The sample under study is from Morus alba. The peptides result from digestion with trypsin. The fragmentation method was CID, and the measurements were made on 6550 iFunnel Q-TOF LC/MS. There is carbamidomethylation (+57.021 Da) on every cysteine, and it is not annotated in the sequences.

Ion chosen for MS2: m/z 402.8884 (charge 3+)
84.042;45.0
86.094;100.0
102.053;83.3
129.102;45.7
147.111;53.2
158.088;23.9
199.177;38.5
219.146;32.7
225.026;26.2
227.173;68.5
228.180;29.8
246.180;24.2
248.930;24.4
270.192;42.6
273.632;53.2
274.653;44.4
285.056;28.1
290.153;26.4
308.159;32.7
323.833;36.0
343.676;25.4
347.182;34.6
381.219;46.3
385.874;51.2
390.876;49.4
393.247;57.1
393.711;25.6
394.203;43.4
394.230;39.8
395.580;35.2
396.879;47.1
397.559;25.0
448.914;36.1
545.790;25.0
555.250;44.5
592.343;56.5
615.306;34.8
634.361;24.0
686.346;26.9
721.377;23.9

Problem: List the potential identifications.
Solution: LRSEEAQFVK - 99%

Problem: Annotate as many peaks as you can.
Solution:
- 86.094: imm L/I
- 102.053: imm E
- 393.247: y3
- 592.343: y5
- 147.111: y1
- 396.879: precursor-H2O+++
- 129.102: y1-H2O
- 270.192: b2
- 615.306: b5
- 308.159: b5++
- 686.346: b6
- 343.676: b6++
- 246.180: y2
- 721.377: y6

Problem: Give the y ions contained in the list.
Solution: y1, y2, y3, y5 and y6.

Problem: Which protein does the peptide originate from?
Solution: Uncharacterized protein (L484_002346, W9RR71, Morus notabilis), residues 106 to 115.